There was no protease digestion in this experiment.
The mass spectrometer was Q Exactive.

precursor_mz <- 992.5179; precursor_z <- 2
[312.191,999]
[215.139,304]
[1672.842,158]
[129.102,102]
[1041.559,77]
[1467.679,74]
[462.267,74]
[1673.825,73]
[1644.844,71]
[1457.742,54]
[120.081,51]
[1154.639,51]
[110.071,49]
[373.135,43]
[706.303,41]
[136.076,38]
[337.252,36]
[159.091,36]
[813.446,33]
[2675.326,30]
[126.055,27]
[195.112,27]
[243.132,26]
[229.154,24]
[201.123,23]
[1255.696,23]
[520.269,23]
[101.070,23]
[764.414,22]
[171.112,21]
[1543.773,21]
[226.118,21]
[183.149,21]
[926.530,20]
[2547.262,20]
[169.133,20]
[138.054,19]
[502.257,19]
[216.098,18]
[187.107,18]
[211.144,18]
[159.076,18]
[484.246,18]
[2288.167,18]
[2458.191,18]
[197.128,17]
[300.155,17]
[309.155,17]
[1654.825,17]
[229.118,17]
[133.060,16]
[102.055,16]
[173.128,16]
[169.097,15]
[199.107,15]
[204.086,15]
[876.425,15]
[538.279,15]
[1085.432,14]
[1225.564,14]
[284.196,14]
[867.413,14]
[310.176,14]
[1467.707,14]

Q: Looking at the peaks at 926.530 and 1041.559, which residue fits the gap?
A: The distance between the peaks is 115.029, which fits the residue mass of aspartate (D), 115.027.

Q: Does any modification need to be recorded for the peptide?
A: Negative.

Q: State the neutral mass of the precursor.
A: 1983.021 Da [(m/z − 1.00728) × 2].

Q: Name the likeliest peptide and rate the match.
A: VSLERLDLDLTSDSQPPV, 99%

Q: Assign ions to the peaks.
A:
- immonium Q, 101.07
- immonium E, 102.06
- b2-H2O, 169.10
- internal SL-CO, 173.13
- b2, 187.11
- internal PP, 195.11
- y2-H2O, 197.13
- internal SL, 201.12
- y2, 215.14
- internal SQ, 216.10
- internal QP, 226.12
- internal LD, 229.12
- internal LE, 243.13
- y3, 312.19
- b7, 813.45
- b8, 926.53
- b9, 1041.56
- b10, 1154.64
- b11, 1255.70
- b13, 1457.74
- a15, 1644.84
- b15-H2O, 1654.83
- b15, 1672.84